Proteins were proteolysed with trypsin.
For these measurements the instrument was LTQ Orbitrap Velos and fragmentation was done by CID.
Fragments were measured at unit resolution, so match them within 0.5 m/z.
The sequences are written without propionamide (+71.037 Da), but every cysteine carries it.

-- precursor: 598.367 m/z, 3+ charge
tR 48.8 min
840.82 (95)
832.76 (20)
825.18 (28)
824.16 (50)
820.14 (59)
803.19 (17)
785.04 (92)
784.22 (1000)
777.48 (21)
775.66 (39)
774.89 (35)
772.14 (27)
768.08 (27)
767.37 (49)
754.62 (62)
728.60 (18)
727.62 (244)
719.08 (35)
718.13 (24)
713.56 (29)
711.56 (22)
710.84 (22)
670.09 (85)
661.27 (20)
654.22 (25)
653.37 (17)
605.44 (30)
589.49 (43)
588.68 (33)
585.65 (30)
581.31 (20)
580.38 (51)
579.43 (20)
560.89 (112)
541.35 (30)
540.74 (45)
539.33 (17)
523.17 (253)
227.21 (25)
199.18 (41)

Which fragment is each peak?
713.56 y6
670.09 y11^2
727.62 y12^2 +D
784.22 y13^2 +I
523.17 y13^3
840.82 y14^2 +I
560.89 y14^3
227.21 b2 +II
718.13 b12^2
767.37 b13^2 +V
824.16 b14^2 +L
199.18 a2

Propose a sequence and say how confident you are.
IIIDEKRPDQIIVLK
P(correct): 99%

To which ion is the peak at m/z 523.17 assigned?
That peak, m/z 523.17, is y13^3: the last 13 residues (IDEKRPDQIIVLK), charge 3+.